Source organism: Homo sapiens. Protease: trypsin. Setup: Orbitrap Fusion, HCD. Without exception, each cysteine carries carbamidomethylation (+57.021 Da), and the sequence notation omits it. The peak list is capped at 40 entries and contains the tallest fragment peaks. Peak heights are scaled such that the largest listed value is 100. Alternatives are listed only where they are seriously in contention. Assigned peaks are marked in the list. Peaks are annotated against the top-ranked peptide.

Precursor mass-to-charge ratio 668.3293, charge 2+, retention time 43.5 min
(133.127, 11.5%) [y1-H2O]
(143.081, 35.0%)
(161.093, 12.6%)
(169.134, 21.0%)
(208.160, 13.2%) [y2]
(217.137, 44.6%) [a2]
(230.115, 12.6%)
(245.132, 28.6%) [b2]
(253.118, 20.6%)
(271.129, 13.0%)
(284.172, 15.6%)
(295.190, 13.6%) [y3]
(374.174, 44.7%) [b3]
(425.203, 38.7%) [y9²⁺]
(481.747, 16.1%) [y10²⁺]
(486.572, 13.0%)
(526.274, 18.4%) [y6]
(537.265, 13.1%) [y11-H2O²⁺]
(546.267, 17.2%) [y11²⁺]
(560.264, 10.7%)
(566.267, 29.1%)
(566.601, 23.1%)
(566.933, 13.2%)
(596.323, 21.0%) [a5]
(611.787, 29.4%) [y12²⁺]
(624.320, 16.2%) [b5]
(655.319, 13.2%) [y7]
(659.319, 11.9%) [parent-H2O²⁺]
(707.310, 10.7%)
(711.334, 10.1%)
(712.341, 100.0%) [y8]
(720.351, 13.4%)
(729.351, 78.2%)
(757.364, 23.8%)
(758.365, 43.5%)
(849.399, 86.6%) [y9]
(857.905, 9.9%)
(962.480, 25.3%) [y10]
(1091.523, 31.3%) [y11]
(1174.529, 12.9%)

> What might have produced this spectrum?
1. LMELHGEGSSSGK(+4.03) [99%]

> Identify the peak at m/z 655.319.
The peak at m/z 655.319 is the ion y7, which here means the last 7 residues (EGSSSGK), charge 1+.

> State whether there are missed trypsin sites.
None.